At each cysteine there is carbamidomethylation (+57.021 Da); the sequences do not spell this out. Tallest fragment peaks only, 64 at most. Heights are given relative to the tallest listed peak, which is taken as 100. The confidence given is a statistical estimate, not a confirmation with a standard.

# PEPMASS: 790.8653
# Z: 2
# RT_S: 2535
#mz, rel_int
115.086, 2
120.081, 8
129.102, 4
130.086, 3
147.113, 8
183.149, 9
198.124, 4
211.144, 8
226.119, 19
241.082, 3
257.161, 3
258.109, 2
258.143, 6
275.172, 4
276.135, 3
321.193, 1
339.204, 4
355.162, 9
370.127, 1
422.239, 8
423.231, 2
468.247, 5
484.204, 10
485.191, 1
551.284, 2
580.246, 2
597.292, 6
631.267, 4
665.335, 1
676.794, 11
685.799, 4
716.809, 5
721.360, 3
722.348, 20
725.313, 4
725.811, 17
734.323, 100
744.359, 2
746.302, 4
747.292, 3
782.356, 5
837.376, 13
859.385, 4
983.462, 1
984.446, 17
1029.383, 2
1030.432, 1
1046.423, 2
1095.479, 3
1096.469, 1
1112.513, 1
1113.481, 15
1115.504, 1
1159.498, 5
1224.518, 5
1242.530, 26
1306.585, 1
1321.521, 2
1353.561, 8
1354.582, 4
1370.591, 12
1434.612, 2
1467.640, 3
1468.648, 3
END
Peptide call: IPQEEFDGNQ(+0.98)FQK
Chance of being right: 50%
Next best: LPQEEFDGNQ(+0.98)FQK - 50%
The sequence fits with Ile and with Leu.
Measured neutral mass: 1579.716 Da
Fragment annotation (first sequence):
m/z 147.113: y1
m/z 275.172: y2
m/z 422.239: y3
m/z 551.284: y4
m/z 722.348: y6
m/z 837.376: y7
m/z 984.446: y8
m/z 1113.481: y9
m/z 1242.530: y10
m/z 1370.591: y11
m/z 685.799: y11^2
m/z 1467.640: y12
m/z 734.323: y12^2
m/z 211.144: b2
m/z 339.204: b3
m/z 468.247: b4
m/z 597.292: b5
m/z 744.359: b6
m/z 859.385: b7
m/z 1159.498: b10
m/z 1434.612: b12
m/z 129.102: y1-H2O
m/z 130.086: y1-NH3
m/z 257.161: y2-H2O
m/z 258.143: y2-NH3
m/z 1095.479: y9-H2O
m/z 1096.469: y9-NH3
m/z 1224.518: y10-H2O
m/z 1353.561: y11-NH3
m/z 676.794: y11-H2O^2
m/z 725.313: y12-H2O^2
m/z 725.811: y12-NH3^2
m/z 321.193: b3-H2O
m/z 183.149: a2
m/z 782.356: precursor-NH3^2
m/z 198.124: int(PQ-CO)
m/z 226.119: int(PQ)
m/z 258.109: int(QE)
m/z 276.135: int(FQ)
m/z 355.162: int(PQE)
m/z 484.204: int(PQEE)
m/z 746.302: int(PQEEFD)
m/z 120.081: immonium F
m/z 1468.648: y12 13C

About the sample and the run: Sample origin: Homo sapiens. Proteolysis was carried out with trypsin. Fragmentation | HCD.